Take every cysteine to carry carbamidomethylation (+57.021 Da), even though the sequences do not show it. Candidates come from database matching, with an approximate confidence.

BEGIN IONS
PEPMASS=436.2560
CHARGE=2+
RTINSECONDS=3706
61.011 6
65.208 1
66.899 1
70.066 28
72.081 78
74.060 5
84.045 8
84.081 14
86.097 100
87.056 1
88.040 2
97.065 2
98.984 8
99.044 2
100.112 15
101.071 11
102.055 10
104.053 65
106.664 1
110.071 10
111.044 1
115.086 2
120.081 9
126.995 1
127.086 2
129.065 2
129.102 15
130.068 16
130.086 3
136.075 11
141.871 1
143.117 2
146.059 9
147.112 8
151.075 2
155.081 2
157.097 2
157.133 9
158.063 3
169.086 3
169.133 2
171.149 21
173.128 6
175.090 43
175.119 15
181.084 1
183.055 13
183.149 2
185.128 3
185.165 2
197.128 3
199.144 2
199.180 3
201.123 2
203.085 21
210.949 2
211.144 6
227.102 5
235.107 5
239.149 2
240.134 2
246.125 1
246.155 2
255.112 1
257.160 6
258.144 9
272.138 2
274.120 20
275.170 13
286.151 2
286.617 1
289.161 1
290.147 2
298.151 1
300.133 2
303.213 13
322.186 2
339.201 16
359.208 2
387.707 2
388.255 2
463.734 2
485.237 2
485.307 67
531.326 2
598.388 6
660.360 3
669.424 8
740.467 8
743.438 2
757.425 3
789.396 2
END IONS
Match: MAAIPLQK
Estimated confidence: near certain, 99%
Calculated mass: 870.4997 Da
Explained intensity: 59%
Cleavages seen: 7 of 7
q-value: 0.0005
From protein: Grainyhead-like protein 2 homolog (Grhl2, Q8K5C0)
Protein positions: 454-461
Organism: Mus musculus
Observed mass: 870.497 Da
Order not shown by the fragments: none
Peak annotations: 86.10 L/I immonium | 485.31 y(4) | 104.05 M immonium | 175.09 a(2) | 70.07 P immonium | 203.09 b(2) | 274.12 b(3) | 339.20 PLQ internal | 129.10 y(1)-18 | 84.08 K-17 immonium | 275.17 y(2) | 101.07 Q immonium | 258.14 y(2)-17 | 157.13 AI-28 internal | 740.47 y(7) | 84.05 Q-17 immonium | 147.11 y(1) | 669.42 y(6) | 257.16 y(2)-18 | 598.39 y(5) | 211.14 IP internal | 130.09 y(1)-17 | 185.13 AI internal | 388.26 y(3) | 183.15 IP-28 internal | 246.13 a(3)

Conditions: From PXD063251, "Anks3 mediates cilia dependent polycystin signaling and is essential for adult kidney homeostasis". The origin of the sample is Mus musculus. Experimental condition: strain: Pkd1 flox/flox; Pax8rtTA; TetOCre; material: primary kidney cell culture; extract: anti-Anks3 immunoprecipitate, 75 kDa gel band. Proteolysis was carried out with trypsin. The instrument in this experiment was Q Exactive Plus.